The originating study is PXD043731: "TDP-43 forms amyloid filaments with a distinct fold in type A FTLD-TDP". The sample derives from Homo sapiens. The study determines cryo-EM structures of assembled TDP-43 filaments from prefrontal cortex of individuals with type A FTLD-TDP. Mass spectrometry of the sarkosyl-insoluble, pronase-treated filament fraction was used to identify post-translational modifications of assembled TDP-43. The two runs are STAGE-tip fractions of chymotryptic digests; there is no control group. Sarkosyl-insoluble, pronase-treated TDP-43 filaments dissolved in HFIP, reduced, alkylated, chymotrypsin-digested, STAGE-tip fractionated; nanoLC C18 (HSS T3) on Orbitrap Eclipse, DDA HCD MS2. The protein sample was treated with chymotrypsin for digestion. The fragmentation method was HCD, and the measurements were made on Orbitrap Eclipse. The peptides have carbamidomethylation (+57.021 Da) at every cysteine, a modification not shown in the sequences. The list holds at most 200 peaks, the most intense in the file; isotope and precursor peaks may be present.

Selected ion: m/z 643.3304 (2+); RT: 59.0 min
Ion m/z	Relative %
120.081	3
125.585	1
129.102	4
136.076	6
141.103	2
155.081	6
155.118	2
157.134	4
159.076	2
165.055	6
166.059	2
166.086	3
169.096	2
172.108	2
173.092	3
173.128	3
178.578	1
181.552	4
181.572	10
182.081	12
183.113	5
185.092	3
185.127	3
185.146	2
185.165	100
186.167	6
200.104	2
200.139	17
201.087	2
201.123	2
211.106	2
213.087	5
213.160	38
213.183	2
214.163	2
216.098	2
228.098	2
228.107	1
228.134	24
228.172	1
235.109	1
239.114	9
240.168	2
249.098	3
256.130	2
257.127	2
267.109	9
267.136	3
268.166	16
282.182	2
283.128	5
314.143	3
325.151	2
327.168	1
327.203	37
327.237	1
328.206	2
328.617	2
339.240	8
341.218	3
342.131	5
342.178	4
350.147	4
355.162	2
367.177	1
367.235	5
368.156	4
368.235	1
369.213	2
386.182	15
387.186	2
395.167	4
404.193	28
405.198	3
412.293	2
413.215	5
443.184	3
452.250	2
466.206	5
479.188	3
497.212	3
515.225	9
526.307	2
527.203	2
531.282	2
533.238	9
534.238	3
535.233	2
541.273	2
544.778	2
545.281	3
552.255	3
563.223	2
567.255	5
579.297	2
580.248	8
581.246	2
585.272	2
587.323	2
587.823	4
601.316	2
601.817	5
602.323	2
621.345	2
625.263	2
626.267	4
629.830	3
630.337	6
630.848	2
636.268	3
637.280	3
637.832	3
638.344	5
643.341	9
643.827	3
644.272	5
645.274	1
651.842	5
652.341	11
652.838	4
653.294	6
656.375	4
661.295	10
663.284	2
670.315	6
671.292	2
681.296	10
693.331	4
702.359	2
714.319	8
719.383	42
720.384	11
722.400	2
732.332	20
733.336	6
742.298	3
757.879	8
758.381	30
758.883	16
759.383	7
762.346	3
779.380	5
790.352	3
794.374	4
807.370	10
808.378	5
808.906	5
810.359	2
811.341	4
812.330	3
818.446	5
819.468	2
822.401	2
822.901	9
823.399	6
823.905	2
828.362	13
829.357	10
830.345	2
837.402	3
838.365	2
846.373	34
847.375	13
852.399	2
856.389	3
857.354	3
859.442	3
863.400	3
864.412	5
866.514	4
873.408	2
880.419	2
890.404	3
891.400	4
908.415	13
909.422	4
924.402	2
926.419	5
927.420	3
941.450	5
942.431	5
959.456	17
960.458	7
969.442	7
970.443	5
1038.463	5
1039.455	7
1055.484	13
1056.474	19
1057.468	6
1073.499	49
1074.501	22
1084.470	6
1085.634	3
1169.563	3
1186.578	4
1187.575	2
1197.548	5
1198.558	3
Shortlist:
1. VINLNAQEHTF, 99%
Precursor error: -0.0 ppm
Explained intensity: 49%
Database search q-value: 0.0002
Species: Homo sapiens
Residues whose order the peaks leave open: none
Assigned peaks: 120.081 [imm(F)], 166.086 [y1], 172.108 [internal AQ-CO], 185.165 [a2], 186.167 [a2+i], 200.104 [internal AQ], 200.139 [internal IN-CO], 213.160 [b2], 214.163 [b2+i], 228.134 [internal IN], 239.114 [internal HT], 249.098 [internal EH-H2O], 267.109 [internal EH], 267.136 [y2], 327.203 [b3], 328.206 [b3+i], 341.218 [internal INL], 342.178 [internal NLN], 350.147 [internal EHT-H2O], 368.156 [internal EHT], 386.182 [y3-H2O], 387.186 [y3-H2O+i], 395.167 [internal QEH], 404.193 [y3], 405.198 [y3+i], 413.215 [internal NLNA], 466.206 [internal AQEH], 515.225 [y4-H2O], 533.238 [y4], 534.238 [y4+i], 661.295 [y5], 714.319 [y6-H2O], 732.332 [y6], 733.336 [y6+i], 828.362 [y7-H2O], 846.373 [y7], 847.375 [y7+i], 941.450 [y8-H2O], 942.431 [y8-NH3], 959.456 [y8], 960.458 [y8+i], 1055.484 [y9-H2O], 1056.474 [y9-NH3], 1057.468 [y9-NH3+i], 1073.499 [y9], 1074.501 [y9+i], 1169.563 [y10-NH3], 1186.578 [y10], 1187.575 [y10+i]